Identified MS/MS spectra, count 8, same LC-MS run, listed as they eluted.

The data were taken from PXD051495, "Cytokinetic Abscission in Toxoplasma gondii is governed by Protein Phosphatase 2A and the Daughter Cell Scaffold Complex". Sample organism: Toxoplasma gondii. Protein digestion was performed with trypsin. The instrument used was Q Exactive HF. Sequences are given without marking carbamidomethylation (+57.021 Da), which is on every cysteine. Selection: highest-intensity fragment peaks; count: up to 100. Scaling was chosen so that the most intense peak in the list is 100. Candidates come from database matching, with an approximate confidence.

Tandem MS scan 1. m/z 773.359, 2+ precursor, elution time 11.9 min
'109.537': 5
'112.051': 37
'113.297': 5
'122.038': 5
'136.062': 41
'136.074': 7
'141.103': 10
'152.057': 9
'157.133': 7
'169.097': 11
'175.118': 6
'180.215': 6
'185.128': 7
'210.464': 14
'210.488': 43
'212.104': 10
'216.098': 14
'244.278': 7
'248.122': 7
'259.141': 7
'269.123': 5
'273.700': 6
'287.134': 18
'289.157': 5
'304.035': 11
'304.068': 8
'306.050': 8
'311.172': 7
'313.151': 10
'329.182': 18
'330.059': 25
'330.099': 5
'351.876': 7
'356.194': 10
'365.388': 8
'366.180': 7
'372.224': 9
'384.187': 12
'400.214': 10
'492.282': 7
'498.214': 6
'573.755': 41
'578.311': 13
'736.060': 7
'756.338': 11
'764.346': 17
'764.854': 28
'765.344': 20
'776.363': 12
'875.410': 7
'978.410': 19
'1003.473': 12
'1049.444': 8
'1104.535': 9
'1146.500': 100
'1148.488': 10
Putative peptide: LASGAPASDNETQER [secure]
Mods: none
Bond coverage: 7 of 14
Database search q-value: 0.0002
Source protein: non-specific serine/threonine protein kinase (ROP33, S8GP43)
Taxon: Toxoplasma gondii
Measured neutral mass: 1544.703 Da
Labelled peaks:
a2	157.133
y1	175.118
b2	185.128
internal ASG	216.098
y2-NH3	287.134
b4-H2O	311.172
internal SGAP	313.151
b4	329.182
a5	372.224
b5	400.214
y10^2+	573.755
precursor-H2O^2+	764.346
precursor-NH3^2+	764.854
y6	776.363
y8	978.410
y9	1049.444
y10	1146.500

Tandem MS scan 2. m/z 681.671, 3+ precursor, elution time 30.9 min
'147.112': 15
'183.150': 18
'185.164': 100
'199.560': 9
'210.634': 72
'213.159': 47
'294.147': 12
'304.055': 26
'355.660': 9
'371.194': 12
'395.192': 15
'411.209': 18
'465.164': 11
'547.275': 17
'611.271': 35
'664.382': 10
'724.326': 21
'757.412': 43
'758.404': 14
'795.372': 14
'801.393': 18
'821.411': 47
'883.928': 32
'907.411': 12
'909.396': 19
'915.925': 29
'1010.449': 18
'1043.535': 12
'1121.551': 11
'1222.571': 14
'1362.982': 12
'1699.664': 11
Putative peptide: IVLEQTHDANTPITDTM(ox)K [probable]
Mods: oxidation on M17
Bond coverage: 8 of 17
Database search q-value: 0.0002
Source protein: Superoxide dismutase [Fe] (SOD2, A0A125YNW0)
Taxon: Toxoplasma gondii
Measured neutral mass: 2041.991 Da
Labelled peaks:
y1	147.112
a2	185.164
b2	213.159
y2	294.147
internal LEQ	371.194
y3	395.192
y7^2+	411.209
internal TDTM(ox)	465.164
y5-CH4SO	547.275
y5	611.271
y7-CH4SO	757.412
b14-H2O^2+	758.404
y7	821.411
y16-CH4SO^2+	883.928
y16-NH3^2+	907.411
y16^2+	915.925
y10-CH4SO	1043.535
b10	1121.551
y11	1222.571

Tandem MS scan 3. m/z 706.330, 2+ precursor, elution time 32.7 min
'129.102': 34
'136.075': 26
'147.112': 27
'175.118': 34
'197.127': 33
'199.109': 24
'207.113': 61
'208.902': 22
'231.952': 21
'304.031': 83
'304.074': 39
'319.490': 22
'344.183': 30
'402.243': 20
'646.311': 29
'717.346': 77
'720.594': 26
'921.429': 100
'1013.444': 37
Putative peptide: LTEM(ox)GFAEDQVR [secure]
Mods: oxidation on M4
Bond coverage: 5 of 11
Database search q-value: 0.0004
Source protein: Ubiquitin-conjugating enzyme subfamily protein (TGME49_235450, S8ETI6)
Taxon: Toxoplasma gondii
Measured neutral mass: 1410.645 Da
Labelled peaks:
y1	175.118
b2-H2O	197.127
y3	402.243
y5	646.311
y6	717.346
y8	921.429

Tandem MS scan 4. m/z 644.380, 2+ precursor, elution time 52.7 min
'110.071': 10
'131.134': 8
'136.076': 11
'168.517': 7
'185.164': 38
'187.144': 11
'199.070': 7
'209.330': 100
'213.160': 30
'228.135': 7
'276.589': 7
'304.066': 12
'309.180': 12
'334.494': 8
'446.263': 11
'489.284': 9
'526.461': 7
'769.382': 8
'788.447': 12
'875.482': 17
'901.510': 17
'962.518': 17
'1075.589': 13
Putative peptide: VIISSTGALALDK [probable]
Mods: none
Bond coverage: 5 of 12
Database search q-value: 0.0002
Source protein: Dihydrolipoyl dehydrogenase (PDHE3II, S8F5G1)
Taxon: Toxoplasma gondii
Measured neutral mass: 1286.745 Da
Labelled peaks:
a2	185.164
b2	213.160
y4	446.263
y8	788.447
y9	875.482
y10	962.518
y11	1075.589

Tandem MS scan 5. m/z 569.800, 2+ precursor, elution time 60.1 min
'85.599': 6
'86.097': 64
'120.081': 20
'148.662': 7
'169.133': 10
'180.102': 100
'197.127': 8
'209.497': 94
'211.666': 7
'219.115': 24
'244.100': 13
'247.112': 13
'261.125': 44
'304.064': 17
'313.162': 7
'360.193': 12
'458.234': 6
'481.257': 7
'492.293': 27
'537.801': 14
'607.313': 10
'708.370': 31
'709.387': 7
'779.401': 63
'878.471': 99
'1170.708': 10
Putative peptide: IM(ox)VATDLFGR [secure]
Mods: oxidation on M2
Bond coverage: 5 of 9
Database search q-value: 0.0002
Source protein: RNA helicase (DDX39, A0A125YNR2)
Taxon: Toxoplasma gondii
Measured neutral mass: 1137.585 Da
Labelled peaks:
Imm-L/I	86.097
Imm-F	120.081
b2-CH4SO	197.127
internal M(ox)V-CO	219.115
internal M(ox)V	247.112
b2	261.125
b3	360.193
y4	492.293
precursor-CH4SO^2+	537.801
y5	607.313
y6	708.370
y7	779.401
y8	878.471

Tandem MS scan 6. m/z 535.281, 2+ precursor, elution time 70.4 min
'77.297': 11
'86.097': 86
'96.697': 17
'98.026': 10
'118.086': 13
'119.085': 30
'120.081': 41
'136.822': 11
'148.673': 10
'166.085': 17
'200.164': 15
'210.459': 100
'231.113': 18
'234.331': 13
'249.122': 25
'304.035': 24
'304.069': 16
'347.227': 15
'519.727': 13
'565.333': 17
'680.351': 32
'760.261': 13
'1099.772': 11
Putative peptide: EFLDAFTVK [probable]
Mods: none
Bond coverage: 3 of 8
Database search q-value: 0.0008
Source protein: Uncharacterized protein (TGRH88_075660, A0A7J6K2Q4)
Taxon: Toxoplasma gondii
Measured neutral mass: 1068.547 Da
Labelled peaks:
Imm-L/I	86.097
Imm-F	120.081
a2	249.122
y3	347.227
y5	565.333
y6	680.351

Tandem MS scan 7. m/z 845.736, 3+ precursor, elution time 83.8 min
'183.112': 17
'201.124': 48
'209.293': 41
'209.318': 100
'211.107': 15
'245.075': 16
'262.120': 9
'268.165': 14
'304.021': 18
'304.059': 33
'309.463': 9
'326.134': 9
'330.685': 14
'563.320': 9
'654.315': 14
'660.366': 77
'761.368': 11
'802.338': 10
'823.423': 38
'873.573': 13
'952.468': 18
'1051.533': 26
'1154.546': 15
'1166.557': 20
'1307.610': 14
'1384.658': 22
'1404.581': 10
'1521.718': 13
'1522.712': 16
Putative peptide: EVDEGEELLHFADVEYPTSISR [probable]
Mods: none
Bond coverage: 7 of 21
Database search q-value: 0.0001
Source protein: Transmembrane protein (TGME49_258870, S8F787)
Taxon: Toxoplasma gondii
Measured neutral mass: 2534.186 Da
Labelled peaks:
a2	201.124
b2-H2O	211.107
internal DE	245.075
b3-H2O	326.134
y6^2+	330.685
y6	660.366
y13^2+	761.368
y7	823.423
y8	952.468
y9	1051.533
y10	1166.557
y12	1384.658
y13	1521.718
y13 isotope	1522.712

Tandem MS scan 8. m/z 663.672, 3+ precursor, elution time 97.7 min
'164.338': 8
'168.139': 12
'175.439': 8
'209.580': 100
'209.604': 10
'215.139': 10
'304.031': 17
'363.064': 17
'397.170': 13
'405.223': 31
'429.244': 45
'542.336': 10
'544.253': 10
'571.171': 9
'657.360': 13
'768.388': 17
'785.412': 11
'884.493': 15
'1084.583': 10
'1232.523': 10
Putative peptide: ELGDVVMFDVVQDLPQGK [probable]
Mods: none
Bond coverage: 5 of 17
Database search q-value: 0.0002
Source protein: L-lactate dehydrogenase (MDH, A0A125YSM5)
Taxon: Toxoplasma gondii
Measured neutral mass: 1987.994 Da
Labelled peaks:
a2	215.139
b4-H2O	397.170
y4	429.244
y5	542.336
y6	657.360
y7-NH3	768.388
y7	785.412
y8	884.493